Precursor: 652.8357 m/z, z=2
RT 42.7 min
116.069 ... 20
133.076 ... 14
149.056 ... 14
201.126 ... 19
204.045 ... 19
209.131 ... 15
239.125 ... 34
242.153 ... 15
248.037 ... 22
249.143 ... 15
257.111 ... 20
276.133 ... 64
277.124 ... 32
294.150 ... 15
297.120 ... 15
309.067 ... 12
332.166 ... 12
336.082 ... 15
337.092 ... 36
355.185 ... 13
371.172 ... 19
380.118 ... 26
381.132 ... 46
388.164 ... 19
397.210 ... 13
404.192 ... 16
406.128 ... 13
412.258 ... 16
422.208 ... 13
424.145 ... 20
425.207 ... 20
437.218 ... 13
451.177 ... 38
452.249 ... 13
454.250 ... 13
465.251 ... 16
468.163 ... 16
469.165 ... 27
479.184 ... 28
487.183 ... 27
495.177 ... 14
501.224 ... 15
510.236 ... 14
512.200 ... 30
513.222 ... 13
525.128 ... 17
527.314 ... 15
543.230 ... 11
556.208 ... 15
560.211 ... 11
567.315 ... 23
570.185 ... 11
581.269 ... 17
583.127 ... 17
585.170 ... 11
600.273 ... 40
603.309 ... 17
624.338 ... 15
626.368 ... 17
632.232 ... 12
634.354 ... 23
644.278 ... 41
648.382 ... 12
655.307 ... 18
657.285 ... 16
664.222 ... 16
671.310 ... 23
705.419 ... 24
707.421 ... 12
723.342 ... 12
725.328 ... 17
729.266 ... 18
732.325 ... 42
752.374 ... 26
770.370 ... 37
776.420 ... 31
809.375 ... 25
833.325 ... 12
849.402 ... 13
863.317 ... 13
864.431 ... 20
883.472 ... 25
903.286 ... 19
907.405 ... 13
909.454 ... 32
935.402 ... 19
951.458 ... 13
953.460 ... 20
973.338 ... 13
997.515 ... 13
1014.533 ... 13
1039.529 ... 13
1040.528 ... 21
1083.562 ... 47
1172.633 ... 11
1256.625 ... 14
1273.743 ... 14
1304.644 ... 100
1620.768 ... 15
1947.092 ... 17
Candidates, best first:
* NEDGALAVLQQF | 98%
Elemental formula: C57H89N15O20
Calculated mass: 1303.6408 Da
Intensity explained: 16%
From protein: Heterogeneous nuclear ribonucleoprotein Q (SYNCRIP, O60506)
Observed mass: 1303.657 Da
Annotation: 600.273 [b(6)] | 770.370 [b(8)] | 277.124 [y(2)-NH3] | 487.183 [b(5)] | 469.165 [b(5)-H2O] | 752.374 [b(8)-H2O] | 883.472 [b(9)] | 705.419 [y(6)] | 671.310 [b(7)] | 634.354 [y(5)] | 294.150 [y(2)] | 422.208 [y(3)] | 1172.633 [y(11)-H2O]

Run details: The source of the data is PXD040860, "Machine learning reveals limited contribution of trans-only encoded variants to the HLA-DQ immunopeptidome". Sample organism: Homo sapiens. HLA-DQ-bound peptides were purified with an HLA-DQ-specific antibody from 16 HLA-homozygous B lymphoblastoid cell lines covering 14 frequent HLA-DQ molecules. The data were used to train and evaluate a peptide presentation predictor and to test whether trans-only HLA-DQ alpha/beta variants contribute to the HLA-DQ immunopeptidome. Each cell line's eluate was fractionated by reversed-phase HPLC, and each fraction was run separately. Recorded for this sample: run type: fraction series; strain: IHW09063; material: HLA-homozygous B lymphoblastoid cells; medium: RPMI with 15% fetal bovine serum and sodium pyruvate; extract: HLA-DQ-bound peptides (SPVL3 antibody affinity eluate); fraction: RP-HPLC fraction 25. No protease step here; the peptides were measured undigested. The measurements were made on TripleTOF 5600.